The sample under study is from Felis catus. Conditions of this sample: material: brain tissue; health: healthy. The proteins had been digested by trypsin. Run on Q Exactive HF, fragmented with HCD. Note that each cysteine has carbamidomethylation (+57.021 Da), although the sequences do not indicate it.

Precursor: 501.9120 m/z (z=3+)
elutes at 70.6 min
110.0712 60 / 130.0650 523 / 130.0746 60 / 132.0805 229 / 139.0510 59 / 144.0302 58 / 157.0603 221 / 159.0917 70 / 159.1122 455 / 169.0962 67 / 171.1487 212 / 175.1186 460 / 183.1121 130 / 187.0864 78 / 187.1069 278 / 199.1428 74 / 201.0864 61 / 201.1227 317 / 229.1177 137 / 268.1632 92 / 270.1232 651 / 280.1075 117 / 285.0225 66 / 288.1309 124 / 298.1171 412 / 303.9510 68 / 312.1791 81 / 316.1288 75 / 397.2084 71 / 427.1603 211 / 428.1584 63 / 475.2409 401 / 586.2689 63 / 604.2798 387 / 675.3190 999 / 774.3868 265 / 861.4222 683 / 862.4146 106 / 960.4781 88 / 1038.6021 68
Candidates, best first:
1. EWEVVSVAEYHR	99%
Modifications: none | Calculated monoisotopic mass: 1502.7154 Da | Precursor mass error: -0.8 ppm | Explained intensity: 69% | Bonds covered: 9 of 11 | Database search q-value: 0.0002 | From protein: Oxidation resistance protein 1 (OXR1, A0ABI7WIA0) | Position in protein: 649-660 | Observed mass: 1502.714 Da | Order taken from the database: E1-W2, E3-V4
Interpreted peaks: {"110.0712": "imm. H", "159.0917": "imm. W", "159.1122": "int(VS-CO)", "169.0962": "int(VS-H2O)", "171.1487": "int(VV-CO)", "175.1186": "y1", "187.1069": "int(VS)", "199.1428": "int(VV)", "201.0864": "int(AE)", "201.1227": "int(EV-CO)", "229.1177": "int(EV)", "288.1309": "a2", "298.1171": "b2-H2O", "312.1791": "y2", "316.1288": "b2", "427.1603": "b3-H2O", "475.2409": "y3", "586.2689": "y4-H2O", "604.2798": "y4", "675.3190": "y5", "774.3868": "y6", "861.4222": "y7", "960.4781": "y8"}